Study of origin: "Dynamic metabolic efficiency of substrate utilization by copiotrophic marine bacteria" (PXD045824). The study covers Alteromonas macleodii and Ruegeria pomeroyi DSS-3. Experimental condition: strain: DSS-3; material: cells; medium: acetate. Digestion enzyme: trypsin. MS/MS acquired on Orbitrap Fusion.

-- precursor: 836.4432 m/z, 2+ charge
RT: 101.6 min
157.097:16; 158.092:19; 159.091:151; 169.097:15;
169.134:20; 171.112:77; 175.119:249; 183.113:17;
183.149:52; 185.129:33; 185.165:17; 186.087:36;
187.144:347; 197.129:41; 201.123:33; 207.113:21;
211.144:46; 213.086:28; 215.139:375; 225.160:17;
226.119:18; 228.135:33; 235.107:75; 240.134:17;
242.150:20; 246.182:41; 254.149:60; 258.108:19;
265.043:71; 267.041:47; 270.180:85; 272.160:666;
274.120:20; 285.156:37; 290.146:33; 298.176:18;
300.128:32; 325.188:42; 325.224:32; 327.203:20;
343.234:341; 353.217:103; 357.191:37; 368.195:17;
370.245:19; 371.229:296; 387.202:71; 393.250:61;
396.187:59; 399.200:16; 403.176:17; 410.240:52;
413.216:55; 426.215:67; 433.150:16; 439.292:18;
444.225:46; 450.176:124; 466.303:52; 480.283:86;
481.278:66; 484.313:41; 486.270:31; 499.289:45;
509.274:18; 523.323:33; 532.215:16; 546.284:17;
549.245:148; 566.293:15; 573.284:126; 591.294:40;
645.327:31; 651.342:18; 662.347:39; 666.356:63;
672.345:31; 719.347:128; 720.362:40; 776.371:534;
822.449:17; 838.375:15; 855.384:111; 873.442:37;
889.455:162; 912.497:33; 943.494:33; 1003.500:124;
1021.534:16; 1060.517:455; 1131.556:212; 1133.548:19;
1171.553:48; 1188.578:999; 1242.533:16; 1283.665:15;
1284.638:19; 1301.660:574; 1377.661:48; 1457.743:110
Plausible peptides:
#1 TLGVIGAGNIGGIVC[Carbamidomethyl]DR - firm, 99%
Modified residues: carbamidomethylation on C15
Molecular formula: C70H122N22O23S
Mass error: -3.3 ppm
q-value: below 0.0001
Neutral mass: 1670.872 Da
Order not shown by the fragments: T1-L2, G12-I13
Peak labels: int(GV) = 157.097, y_1-NH3 = 158.092, int(LG) = 171.112, y_1 = 175.119, int(GAG) = 186.087, a_2 = 187.144, b_2-H2O = 197.129, b_2 = 215.139, int(NI) = 228.135, int(IGA) = 242.150, b_3-H2O = 254.149, int(LGV) = 270.180, b_3 = 272.160, int(GNI) = 285.156, y_2 = 290.146, int(GAGN) = 300.128, int(GVIG) = 327.203, a_4 = 343.234, b_4-H2O = 353.217, b_4 = 371.229, y_3-NH3 = 433.150, y_3 = 450.176, b_5-H2O = 466.303, b_5 = 484.313, b_6-H2O = 523.323, y_4-NH3 = 532.215, y_4 = 549.245, y_6 = 719.347, y_7 = 776.371, y_8 = 889.455, y_9 = 1003.500, y_10 = 1060.517, y_11 = 1131.556, y_12-NH3 = 1171.553, y_12 = 1188.578, y_13-NH3 = 1284.638, y_13 = 1301.660, y_15 = 1457.743